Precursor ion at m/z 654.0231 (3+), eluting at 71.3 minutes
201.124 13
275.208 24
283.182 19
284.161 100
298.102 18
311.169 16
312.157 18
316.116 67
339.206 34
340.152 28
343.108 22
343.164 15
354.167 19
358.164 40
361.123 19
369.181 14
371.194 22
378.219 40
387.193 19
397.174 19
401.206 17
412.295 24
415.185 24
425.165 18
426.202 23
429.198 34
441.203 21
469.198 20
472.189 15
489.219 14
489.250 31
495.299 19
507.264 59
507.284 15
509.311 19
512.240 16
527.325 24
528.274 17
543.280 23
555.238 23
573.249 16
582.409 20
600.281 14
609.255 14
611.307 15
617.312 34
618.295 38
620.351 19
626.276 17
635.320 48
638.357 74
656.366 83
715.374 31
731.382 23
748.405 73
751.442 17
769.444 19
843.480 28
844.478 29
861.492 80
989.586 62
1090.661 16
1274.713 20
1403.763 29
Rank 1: DINTIEDAVKLLQECKK (99%)
Molecular formula: C84H146N22O29S
Intensity explained: 51%
Cleavages seen: 10 of 16
Identified fragments: 861.49 is y7+ | 748.41 is y6+ | 316.12 is internal-EDA | 989.59 is y8+ | 507.26 is y4+ | 635.32 is y5+ | 358.16 is internal-IED | 378.22 is y3+ | 618.30 is y5-NH3+ | 429.20 is internal-IEDA | 617.31 is y5-H2O+ | 489.25 is y4-H2O+ | 844.48 is y7-H2O+ M+1 | 1403.76 is y12+ | 843.48 is y7-H2O+ | 340.15 is internal-IED-H2O | 275.21 is y2+ | 412.30 is internal-AVKL | 415.19 is internal-EDAV | 426.20 is b4-H2O+ | 731.38 is y6-NH3+ | 371.19 is internal-LQE | 1274.71 is y11+ | 495.30 is y8++ | 298.10 is internal-EDA-H2O | 343.16 is b3+ | 201.12 is a2+

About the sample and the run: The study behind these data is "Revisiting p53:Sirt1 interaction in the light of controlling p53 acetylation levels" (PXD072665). The sample was taken from Homo sapiens. Protease: trypsin.